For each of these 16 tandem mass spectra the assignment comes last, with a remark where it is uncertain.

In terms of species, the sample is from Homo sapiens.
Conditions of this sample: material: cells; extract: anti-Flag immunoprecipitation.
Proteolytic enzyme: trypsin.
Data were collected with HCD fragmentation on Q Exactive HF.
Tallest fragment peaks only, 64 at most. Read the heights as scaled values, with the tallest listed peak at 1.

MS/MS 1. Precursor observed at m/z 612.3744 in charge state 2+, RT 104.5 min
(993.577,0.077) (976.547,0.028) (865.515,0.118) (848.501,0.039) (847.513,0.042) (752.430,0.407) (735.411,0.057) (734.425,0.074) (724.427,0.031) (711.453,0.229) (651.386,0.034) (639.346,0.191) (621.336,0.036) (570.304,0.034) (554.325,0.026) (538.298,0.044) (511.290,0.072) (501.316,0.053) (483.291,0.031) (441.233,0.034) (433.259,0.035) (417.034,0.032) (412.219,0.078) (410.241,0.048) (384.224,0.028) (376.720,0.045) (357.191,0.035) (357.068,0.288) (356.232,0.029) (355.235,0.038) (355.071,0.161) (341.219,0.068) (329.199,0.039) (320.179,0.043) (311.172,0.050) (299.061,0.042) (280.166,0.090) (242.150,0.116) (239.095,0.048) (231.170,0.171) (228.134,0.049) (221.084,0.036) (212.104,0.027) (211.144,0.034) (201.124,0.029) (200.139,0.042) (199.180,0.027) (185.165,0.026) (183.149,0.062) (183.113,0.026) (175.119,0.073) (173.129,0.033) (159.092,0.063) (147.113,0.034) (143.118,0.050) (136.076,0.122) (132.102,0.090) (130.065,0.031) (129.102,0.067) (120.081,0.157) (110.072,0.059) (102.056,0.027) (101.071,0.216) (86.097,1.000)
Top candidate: TPNVVQLLQVL 99%
Ions assigned: imm(L/I) 86.097, imm(Q) 101.071, y1 132.102, int(VQ-CO) 200.139, int(PN) 212.104, int(VQ) 228.134, y2 231.170, int(QL) 242.150, int(PNV) 311.172, y3-H2O 341.219, int(QLL) 355.235, a4 384.224, int(PNVV) 410.241, b4 412.219, a5 483.291, b5 511.290, int(PNVVQ) 538.298, b6-H2O 621.336, b6 639.346, int(PNVVQL) 651.386, b7-H2O 734.425, b7-NH3 735.411, b7 752.430, b8-H2O 847.513, b8 865.515, b9-NH3 976.547, b9 993.577

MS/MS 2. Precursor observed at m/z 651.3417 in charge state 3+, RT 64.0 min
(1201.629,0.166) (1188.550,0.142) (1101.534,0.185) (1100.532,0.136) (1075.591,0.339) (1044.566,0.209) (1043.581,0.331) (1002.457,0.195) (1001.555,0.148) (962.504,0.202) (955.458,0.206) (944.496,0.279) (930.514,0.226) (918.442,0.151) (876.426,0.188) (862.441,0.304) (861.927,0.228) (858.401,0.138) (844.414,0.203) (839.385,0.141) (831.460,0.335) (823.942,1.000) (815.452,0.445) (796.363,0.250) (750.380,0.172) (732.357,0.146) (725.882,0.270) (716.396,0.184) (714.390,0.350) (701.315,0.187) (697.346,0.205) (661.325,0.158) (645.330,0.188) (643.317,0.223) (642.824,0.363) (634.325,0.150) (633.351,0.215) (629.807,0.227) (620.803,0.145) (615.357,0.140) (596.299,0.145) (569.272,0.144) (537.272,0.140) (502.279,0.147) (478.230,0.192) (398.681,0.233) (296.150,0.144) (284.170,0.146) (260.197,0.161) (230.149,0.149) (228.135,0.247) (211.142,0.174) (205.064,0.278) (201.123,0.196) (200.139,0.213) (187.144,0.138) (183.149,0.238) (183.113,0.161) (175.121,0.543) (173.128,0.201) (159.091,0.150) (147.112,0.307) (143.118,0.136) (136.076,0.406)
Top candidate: TKENDAHLVEVNLNN(+0.98)IK 40% / TKENDAHLVEVN(+0.98)LNNIK 30% / TKENDAHLVEVNLN(+0.98)NIK 25%
The fragments leave the site open.
Ions assigned for the first candidate: y1 147.112, b2 230.149, y2 260.197, b7++ 398.681, b10++ 569.272, prec-H2O+++ 645.330, y6 716.396, b7 796.363, y7 815.452, y15++ 861.927, y8 944.496, y9 1043.581

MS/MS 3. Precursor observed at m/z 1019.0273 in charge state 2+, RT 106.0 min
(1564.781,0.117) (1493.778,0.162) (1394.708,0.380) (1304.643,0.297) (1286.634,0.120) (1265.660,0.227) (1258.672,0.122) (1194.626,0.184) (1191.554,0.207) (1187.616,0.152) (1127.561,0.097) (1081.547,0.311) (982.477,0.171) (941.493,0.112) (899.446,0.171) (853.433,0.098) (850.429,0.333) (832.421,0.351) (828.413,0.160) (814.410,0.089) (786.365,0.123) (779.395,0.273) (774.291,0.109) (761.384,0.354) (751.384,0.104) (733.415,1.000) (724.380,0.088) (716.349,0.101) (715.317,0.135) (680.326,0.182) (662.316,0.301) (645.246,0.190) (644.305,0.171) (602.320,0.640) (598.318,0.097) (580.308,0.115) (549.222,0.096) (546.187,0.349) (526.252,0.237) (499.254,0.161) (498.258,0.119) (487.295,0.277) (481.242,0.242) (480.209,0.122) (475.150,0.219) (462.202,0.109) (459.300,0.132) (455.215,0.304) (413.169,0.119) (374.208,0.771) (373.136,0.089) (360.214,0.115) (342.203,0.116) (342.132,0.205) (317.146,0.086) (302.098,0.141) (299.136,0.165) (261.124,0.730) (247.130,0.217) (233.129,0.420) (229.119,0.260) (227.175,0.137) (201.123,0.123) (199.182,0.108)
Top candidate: SGTAYSLVAPDEIPYLLDL 99%
Ions assigned: y2-H2O 229.119, y2 247.130, b4-H2O 299.136, b4 317.146, int(PDE) 342.132, y3-H2O 342.203, y3 360.214, int(IPY) 374.208, int(APDE) 413.169, int(PDEI) 455.215, b5-H2O 462.202, b5 480.209, int(IPYL) 487.295, int(PYLLD) 602.320, b7-H2O 662.316, b7 680.326, y6 733.415, b8-H2O 761.384, b8 779.395, b9-H2O 832.421, b9 850.429, y10 1187.616, b12 1191.554, y11 1258.672, b13-H2O 1286.634, b13 1304.643

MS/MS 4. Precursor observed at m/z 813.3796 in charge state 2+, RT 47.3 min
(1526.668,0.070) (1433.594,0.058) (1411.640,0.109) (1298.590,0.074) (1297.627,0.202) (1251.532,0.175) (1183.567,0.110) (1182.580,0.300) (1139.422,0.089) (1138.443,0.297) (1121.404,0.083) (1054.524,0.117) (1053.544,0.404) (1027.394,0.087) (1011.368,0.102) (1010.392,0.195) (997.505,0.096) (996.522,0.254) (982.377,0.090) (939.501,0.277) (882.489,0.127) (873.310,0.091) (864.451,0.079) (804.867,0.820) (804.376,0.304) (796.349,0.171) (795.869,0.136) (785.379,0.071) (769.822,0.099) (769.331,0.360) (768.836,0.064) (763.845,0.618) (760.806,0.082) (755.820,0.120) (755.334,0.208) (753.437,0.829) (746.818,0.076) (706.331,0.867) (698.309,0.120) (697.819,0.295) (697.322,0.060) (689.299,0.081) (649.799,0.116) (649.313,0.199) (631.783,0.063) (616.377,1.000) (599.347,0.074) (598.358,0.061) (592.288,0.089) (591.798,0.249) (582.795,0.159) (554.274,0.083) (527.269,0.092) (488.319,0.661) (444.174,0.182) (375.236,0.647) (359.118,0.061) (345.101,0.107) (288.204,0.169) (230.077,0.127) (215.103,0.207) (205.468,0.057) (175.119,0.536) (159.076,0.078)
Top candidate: VDNDENE(+57.02)HQLSLR 70% / anything else 30%
Ions assigned: y1 175.119, b2 215.103, int(DN) 230.077, y2 288.204, int(DND) 345.101, int(NDE) 359.118, y3 375.236, b4 444.174, y4 488.319, y8++ 527.269, y9-H2O++ 582.795, y9++ 591.798, y5-H2O 598.358, y5-NH3 599.347, y5 616.377, y10++ 649.313, y11-H2O++ 697.322, y11-NH3++ 697.819, y11++ 706.331, y6 753.437, y12-NH3++ 755.334, y12++ 763.845, prec-H2O++ 804.376, prec-NH3++ 804.867, b7 873.310, y7 939.501, b8 1010.392, y8 1053.544, b9-NH3 1121.404, b9 1138.443, y9 1182.580, b10 1251.532, y10 1297.627, y11 1411.640, y12 1526.668

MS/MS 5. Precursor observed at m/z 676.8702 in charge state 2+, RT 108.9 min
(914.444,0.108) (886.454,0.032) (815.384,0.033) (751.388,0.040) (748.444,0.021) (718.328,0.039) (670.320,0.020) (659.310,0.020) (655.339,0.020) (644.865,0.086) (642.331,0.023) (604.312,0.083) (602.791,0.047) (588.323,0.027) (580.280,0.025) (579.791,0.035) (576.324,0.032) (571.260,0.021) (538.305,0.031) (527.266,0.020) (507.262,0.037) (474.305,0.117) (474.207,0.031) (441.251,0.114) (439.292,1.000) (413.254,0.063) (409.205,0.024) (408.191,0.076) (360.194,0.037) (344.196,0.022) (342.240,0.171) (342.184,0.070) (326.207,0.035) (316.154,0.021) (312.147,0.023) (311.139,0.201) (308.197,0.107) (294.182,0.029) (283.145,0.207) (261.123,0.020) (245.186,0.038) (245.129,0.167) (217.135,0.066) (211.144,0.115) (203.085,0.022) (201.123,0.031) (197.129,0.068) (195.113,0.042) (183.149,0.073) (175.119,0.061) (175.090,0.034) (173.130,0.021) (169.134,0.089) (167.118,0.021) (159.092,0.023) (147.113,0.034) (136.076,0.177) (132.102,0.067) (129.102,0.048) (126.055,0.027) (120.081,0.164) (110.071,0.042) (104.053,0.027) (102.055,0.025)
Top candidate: YFYPFPVPPLL 99%
Ions assigned: imm(F) 120.081, y1 132.102, imm(Y) 136.076, int(PP-CO) 167.118, int(PV-CO) 169.134, int(PL-CO) 183.149, int(PP) 195.113, int(PV) 197.129, int(PL) 211.144, int(PF-CO) 217.135, int(PF) 245.129, y2 245.186, int(YP) 261.123, a2 283.145, int(PVP) 294.182, int(PPL) 308.197, b2 311.139, int(PFP) 342.184, y3 342.240, int(FPV) 344.196, int(FYP) 408.191, y4 439.292, int(PFPV) 441.251, b3 474.207, int(PFPVP) 538.305, b4 571.260, b5 718.328, b6 815.384, a7 886.454, b7 914.444

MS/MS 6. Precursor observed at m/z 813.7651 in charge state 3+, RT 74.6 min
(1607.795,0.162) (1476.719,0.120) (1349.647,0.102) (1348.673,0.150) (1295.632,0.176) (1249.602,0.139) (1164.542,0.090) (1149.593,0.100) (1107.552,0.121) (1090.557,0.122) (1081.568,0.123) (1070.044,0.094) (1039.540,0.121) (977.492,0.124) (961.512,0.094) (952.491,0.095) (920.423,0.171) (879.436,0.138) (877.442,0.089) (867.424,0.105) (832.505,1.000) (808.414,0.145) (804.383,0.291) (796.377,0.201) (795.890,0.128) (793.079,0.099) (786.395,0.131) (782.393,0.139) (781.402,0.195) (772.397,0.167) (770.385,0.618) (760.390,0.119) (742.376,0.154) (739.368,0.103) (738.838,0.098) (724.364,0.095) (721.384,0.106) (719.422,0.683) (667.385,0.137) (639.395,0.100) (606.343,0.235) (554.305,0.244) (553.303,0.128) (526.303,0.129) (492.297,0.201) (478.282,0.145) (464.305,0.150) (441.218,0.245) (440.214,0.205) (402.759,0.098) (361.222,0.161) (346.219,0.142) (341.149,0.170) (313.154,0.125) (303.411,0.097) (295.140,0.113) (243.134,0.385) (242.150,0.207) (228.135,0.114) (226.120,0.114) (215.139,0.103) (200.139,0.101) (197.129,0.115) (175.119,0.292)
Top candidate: AGLLHNILPSQSTDLHHSVGTEL 99%
Ions assigned: int(NI-CO) 200.139, int(NI) 228.135, b3 242.150, y2-H2O 243.134, int(PSQ-H2O) 295.140, int(PSQ) 313.154, y8++ 440.214, int(LLHN) 478.282, b5 492.297, b6 606.343, b7 719.422, y7-H2O 724.364, y7 742.376, b15-NH3++ 772.397, y15++ 804.383, b8 832.505, y8 879.436, b18-H2O++ 952.491, b18++ 961.512, b20++ 1039.540, b21-NH3++ 1081.568, y20-H2O++ 1090.557, y10 1107.552, y12 1295.632, y15 1607.795

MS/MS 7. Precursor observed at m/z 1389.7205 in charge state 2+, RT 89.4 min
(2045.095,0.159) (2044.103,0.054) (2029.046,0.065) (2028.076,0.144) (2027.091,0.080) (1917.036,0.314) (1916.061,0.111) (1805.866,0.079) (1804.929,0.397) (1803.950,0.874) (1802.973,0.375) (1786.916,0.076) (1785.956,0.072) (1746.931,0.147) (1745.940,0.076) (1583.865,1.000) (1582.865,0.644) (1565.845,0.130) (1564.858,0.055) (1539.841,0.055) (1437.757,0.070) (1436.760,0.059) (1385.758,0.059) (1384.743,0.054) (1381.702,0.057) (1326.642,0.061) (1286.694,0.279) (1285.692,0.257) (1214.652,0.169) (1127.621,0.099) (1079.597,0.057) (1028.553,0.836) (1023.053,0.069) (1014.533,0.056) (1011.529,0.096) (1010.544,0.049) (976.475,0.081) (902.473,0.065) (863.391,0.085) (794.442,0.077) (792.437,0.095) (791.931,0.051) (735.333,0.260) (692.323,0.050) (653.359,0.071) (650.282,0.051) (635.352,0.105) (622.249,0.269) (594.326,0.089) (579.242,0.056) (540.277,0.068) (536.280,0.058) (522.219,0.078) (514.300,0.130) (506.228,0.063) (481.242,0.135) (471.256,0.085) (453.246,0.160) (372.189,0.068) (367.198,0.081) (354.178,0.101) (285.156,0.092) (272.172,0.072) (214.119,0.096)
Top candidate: NVASVC(+47.98)LQIGYPTVASVPHSIINGYK 90%
Ions assigned: b2 214.119, b3 285.156, b4-H2O 354.178, y3 367.198, b4 372.189, b5-H2O 453.246, b5 471.256, y4 481.242, int(C(+47.98)LQI) 506.228, y5 594.326, b6 622.249, b7 735.333, y15++ 791.931, y15++ M+1 792.437, y7 794.442, b8 863.391, b9 976.475, y9-H2O 1010.544, y9-NH3 1011.529, y9 1028.553, y10 1127.621, y11 1214.652, y12 1285.692, y12 M+1 1286.694, y13 1384.743, y13 M+1 1385.758, y15-H2O 1564.858, y15-NH3 1565.845, y15 1582.865, y15 M+1 1583.865, y16 1745.940, y16 M+1 1746.931, y19 2044.103

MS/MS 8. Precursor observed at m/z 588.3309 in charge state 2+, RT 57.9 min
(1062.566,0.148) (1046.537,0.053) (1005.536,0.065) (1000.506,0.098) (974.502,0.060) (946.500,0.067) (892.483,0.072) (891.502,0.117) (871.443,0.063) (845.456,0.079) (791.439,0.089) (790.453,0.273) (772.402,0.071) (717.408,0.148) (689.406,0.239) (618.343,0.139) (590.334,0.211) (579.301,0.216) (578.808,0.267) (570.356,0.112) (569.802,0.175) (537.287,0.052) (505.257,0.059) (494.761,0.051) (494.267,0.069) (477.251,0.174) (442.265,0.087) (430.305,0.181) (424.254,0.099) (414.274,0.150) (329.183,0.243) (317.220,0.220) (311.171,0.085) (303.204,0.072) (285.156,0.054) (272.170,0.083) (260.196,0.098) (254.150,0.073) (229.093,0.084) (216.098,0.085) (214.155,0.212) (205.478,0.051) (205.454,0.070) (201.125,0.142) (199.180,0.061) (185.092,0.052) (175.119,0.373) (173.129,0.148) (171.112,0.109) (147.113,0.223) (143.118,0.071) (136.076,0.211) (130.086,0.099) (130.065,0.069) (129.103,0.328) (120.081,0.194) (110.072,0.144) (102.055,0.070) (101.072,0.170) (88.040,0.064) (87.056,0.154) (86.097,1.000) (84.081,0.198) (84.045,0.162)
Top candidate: LGNTTVIC(+71.04)GVK 75% / anything else 25%
Ions assigned: imm(K-NH3) 84.081, imm(L/I) 86.097, imm(N) 87.056, y1-H2O 129.103, y1-NH3 130.086, a2 143.118, y1 147.113, b2 171.112, b3 285.156, y3 303.204, y4 477.251, y9-H2O++ 494.267, y9-NH3++ 494.761, y5 590.334, y6 689.406, y7 790.453, y8 891.502, y9 1005.536, y10 1062.566

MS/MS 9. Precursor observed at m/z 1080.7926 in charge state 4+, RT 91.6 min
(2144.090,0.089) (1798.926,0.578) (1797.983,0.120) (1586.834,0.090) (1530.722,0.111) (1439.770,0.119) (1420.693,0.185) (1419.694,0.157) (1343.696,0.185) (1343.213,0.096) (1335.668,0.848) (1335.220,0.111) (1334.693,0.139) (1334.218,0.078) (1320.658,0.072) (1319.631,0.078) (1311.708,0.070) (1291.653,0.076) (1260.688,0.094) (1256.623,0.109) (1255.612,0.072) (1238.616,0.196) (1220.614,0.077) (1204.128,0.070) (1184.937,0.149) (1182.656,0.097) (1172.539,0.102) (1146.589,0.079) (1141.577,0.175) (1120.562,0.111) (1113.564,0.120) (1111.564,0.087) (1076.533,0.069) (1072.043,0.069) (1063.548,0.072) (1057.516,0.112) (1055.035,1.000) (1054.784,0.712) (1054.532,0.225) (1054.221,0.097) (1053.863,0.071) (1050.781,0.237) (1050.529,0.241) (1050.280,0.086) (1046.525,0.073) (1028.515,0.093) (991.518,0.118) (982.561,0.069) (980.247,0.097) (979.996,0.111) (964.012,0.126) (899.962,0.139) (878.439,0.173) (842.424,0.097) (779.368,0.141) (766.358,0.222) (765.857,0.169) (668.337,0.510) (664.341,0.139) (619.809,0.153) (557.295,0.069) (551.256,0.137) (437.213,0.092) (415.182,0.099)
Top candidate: GGHTNVVSYLLDYPNNVLSVPTTDVSQLPPPSQDQSQVPR as its M+1 isotope 25% / GGHTNVVSYLLDYPNN(+0.98)VLSVPTTDVSQLPPPSQDQSQVPR 10% / GGHTNVVSYLLDYPNNVLSVPTTDVSQ(+0.98)LPPPSQDQSQVPR 10% / GGHTNVVSYLLDYPN(+0.98)NVLSVPTTDVSQLPPPSQDQSQVPR 10% / anything else 45%
Deamidation and a 13C precursor both add about 1 Da.
Ions assigned for the first candidate: int(PTTD) 415.182, y11++ 619.809, y12++ 668.337, b10 1028.515, b20-NH3++ 1063.548, b20++ 1072.043, b21-H2O++ 1111.564, b21++ 1120.562, y11-H2O 1220.614, y11 1238.616, b12 1256.623, y12 1335.668, b13 1419.694, b13 M+1 1420.693

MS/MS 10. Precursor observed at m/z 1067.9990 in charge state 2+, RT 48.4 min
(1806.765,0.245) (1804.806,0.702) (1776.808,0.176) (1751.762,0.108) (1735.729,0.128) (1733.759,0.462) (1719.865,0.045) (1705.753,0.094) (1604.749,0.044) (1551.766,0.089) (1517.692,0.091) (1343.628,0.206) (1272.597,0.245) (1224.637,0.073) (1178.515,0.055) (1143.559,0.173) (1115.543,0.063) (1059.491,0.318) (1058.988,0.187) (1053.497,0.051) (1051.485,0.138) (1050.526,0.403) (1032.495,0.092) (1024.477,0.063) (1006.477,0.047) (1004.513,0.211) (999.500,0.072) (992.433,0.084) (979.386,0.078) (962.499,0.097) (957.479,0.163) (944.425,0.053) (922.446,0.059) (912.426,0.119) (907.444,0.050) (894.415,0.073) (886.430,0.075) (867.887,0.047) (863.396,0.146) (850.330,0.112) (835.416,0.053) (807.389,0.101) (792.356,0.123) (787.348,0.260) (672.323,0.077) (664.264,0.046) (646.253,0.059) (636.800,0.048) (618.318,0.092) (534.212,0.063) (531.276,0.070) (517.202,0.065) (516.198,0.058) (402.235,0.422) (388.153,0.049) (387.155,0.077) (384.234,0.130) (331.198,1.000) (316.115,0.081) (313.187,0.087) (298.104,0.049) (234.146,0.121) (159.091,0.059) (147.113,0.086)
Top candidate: AGVRPSSSGSAWEAC(+71.04)SEAPSK 90%
Ions assigned: y1 147.113, imm(W) 159.091, y2 234.146, y3-H2O 313.187, y3 331.198, b4 384.234, y4 402.235, y5 531.276, y6 618.318, b13++ 636.800, b14++ 672.323, y7 792.356, y8 863.396, b10 886.430, b11 957.479, y9 992.433, y20++ 1032.495, prec-H2O++ 1058.988, prec-NH3++ 1059.491, b12 1143.559, y10 1178.515, b13 1272.597, b14 1343.628, b15 1517.692, b17 1733.759, y17 1751.762, a18 1776.808, b18 1804.806

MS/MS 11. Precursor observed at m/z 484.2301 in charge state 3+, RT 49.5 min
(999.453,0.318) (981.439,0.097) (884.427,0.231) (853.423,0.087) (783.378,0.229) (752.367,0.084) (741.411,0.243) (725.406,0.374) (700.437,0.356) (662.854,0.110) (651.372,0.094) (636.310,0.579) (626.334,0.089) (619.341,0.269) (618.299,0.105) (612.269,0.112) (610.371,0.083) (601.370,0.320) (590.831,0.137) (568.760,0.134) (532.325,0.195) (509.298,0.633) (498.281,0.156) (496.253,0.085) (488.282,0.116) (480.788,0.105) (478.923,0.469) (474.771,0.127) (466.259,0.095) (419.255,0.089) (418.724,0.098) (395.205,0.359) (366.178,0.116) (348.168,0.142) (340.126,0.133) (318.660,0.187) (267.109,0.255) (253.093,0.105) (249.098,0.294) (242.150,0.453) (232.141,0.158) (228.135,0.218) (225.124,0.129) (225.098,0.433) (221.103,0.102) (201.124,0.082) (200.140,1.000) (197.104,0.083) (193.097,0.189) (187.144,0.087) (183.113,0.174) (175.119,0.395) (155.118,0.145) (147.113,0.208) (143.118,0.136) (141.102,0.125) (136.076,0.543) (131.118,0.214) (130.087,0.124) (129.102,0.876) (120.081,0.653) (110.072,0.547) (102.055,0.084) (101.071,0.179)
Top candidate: NISHDTFGT(-18.01)TYGR 80% / NISHDTFGTT(-18.01)YGR 5%
The fragments leave the site open.
Ions assigned for the first candidate: imm(H) 110.072, imm(F) 120.081, imm(Y) 136.076, y1 175.119, a2 200.140, b2 228.135, y2 232.141, y6++ 318.660, int(SHD) 340.126, y3 395.205, y4 496.253, y10++ 568.760, y6-H2O 618.299, y6 636.310, y7 783.378, y8 884.427, y9-H2O 981.439, y9 999.453

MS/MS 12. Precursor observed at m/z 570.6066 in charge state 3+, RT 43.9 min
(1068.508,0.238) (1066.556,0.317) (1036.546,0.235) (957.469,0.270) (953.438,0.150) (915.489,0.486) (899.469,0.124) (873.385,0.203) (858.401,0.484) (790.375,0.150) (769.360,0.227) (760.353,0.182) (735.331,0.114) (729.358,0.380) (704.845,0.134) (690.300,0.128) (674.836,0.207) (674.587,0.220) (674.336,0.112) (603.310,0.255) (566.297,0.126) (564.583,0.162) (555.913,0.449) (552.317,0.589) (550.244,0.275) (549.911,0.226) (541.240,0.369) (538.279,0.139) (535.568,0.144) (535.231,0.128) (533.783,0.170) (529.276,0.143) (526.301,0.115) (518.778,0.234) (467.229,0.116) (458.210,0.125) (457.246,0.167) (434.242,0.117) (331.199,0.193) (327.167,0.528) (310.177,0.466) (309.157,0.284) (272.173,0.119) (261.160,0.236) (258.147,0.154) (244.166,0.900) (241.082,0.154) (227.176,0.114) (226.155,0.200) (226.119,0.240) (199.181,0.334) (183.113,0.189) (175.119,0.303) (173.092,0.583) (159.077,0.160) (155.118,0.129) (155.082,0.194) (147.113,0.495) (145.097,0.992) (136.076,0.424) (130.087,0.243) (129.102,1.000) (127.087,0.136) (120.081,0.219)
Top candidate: TAEEENPEH(+57.02)VEIQK 20% / TAEEENPE(+57.02)HVEIQK 10% / TAEEENPEHVE(+57.02)IQK 10% / anything else 60%
The fragments leave the site open.
Ions assigned for the first candidate: y1-H2O 129.102, y1-NH3 130.087, a2 145.097, y1 147.113, b2-H2O 155.082, b2 173.092, y2-NH3 258.147, y8++ 518.778, int(NPEH(+57.02)) 535.231, y11++ 704.845, y12-H2O++ 760.353, y12++ 769.360, y8 1036.546

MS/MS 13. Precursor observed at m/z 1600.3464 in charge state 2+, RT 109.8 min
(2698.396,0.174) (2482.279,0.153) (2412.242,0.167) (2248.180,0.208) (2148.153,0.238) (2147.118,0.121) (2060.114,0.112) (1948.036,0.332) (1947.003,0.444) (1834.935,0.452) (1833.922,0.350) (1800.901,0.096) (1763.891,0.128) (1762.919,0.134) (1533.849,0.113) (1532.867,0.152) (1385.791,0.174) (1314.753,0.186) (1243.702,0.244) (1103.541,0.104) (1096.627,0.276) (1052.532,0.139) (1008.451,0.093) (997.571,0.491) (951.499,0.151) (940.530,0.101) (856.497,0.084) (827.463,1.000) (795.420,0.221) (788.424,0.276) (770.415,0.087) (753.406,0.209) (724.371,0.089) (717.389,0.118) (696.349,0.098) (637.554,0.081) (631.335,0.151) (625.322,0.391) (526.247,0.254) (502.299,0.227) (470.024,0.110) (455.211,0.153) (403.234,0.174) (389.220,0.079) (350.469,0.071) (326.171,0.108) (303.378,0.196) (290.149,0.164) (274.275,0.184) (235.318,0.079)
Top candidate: AFALVSQAYTSIIADDFAAFVGLPVE(+57.02)EAVK 20% / AFALVSQAYTSIIADDFAAFVGLPVEE(+57.02)AVK 15% / anything else 65%
The fragments leave the site open.
Ions assigned for the first candidate: b3 290.149, int(AAFV) 389.220, b4 403.234, b5 502.299, b7 717.389, b8-H2O 770.415, b8 788.424, b9 951.499, b10 1052.532, y14 1533.849, y16 1763.891, y17 1834.935, y18 1948.036, y20 2148.153, y22 2412.242, y25 2698.396

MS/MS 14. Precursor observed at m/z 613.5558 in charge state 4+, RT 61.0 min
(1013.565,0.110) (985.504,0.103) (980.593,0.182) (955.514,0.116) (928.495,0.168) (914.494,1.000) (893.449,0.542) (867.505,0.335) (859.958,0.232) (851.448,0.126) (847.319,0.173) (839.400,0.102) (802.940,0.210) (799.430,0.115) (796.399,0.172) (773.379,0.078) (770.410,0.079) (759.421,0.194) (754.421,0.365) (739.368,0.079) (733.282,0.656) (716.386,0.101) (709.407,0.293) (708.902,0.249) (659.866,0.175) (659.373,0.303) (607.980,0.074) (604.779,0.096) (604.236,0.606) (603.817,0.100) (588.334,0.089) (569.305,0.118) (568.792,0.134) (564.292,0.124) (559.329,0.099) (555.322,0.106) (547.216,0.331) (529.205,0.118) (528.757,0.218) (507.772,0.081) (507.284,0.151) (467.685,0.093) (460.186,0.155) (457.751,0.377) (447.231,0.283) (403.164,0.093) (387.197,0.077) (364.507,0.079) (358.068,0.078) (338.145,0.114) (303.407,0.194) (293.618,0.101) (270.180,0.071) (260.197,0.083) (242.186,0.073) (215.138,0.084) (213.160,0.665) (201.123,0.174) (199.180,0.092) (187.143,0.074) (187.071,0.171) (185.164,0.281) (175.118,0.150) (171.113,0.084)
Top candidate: M(+15.99)T(-18.01)ATGSGENSTVAEHLIAQHSAIK 30% / M(+15.99)TAT(-18.01)GSGENSTVAEHLIAQHSAIK 30% / M(+15.99)TATGS(-18.01)GENSTVAEHLIAQHSAIK 15% / M(+15.99)TATGSGE(-18.01)NSTVAEHLIAQHSAIK 5%
The fragments leave the site open.
Ions assigned for the first candidate: y4-NH3++ 201.123, y2-H2O 242.186, y2 260.197, int(AEH) 338.145, b4 403.164, b5 460.186, b6-H2O 529.205, b6 547.216, y5 555.322, y10++ 559.329, b7 604.236, y12++ 659.373, y13++ 708.902, y13++ M+1 709.407, b8 733.282, y7 754.421, y14++ 759.421, y15++ 802.940, b9 847.319, y16-NH3++ 851.448, y16++ 859.958, y8 867.505, y9 980.593

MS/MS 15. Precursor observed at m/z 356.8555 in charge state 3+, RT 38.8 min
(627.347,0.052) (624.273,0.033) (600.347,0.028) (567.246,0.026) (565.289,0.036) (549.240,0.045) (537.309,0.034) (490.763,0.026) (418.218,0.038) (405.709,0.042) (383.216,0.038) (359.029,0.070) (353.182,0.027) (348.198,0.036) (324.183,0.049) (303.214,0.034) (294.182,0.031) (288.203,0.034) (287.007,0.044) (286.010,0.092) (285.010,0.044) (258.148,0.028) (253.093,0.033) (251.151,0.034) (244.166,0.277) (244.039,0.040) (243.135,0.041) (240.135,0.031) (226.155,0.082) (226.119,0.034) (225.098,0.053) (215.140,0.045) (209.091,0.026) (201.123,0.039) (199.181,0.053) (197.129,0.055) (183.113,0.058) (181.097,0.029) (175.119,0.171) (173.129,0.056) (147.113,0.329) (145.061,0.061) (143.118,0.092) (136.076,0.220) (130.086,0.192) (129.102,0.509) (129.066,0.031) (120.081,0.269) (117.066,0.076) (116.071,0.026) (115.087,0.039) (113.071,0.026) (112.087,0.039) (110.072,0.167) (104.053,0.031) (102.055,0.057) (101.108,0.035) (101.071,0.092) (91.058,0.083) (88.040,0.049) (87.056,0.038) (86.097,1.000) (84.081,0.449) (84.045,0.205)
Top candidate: SGIDHNSIPK as its M+1 isotope 99%
Ions assigned: imm(K-NH3) 84.081, imm(L/I) 86.097, imm(N) 87.056, imm(D) 88.040, imm(K) 101.108, imm(H) 110.072, a2 117.066, y1-H2O 129.102, y1-NH3 130.086, b2 145.061, y1 147.113, y2-H2O 226.155, b3-H2O 240.135, y2 244.166, b3 258.148, y6++ 348.198, y7++ 405.709, y9++ 490.763, b6 624.273

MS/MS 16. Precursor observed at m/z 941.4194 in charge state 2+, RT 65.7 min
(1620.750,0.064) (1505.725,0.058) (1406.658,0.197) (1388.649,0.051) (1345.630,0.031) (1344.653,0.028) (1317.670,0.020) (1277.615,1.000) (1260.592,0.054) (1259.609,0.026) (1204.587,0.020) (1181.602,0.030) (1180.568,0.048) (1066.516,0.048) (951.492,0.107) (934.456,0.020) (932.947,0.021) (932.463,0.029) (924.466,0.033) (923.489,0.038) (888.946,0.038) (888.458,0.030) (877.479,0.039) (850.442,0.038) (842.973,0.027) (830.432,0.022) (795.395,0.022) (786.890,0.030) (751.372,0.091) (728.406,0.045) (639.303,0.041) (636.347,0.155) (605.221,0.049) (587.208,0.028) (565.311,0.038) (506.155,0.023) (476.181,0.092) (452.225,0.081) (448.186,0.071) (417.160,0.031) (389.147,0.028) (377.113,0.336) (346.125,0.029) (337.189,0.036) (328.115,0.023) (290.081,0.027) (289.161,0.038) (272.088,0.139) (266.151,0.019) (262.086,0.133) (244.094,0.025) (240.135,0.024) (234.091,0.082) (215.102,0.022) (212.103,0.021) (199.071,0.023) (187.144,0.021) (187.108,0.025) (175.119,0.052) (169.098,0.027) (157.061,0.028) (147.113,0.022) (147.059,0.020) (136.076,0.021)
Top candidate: SC(+71.04)DVEPNDTVDALYNR 75% / anything else 25%
Ions assigned: imm(Y) 136.076, y1 175.119, int(DV-CO) 187.108, int(PN) 212.103, int(DV) 215.102, a2 234.091, b2 262.086, y2 289.161, int(C(+71.04)D) 290.081, b3 377.113, int(C(+71.04)DV) 389.147, a4 448.186, y3 452.225, b4 476.181, y4 565.311, b5-H2O 587.208, b5 605.221, y5 636.347, y6 751.372, y7 850.442, y8-NH3 934.456, y8 951.492, y9 1066.516, y10 1180.568, y11-H2O 1259.609, y11-NH3 1260.592, y11 1277.615, y12-H2O 1388.649, y12 1406.658, y13 1505.725, y14 1620.750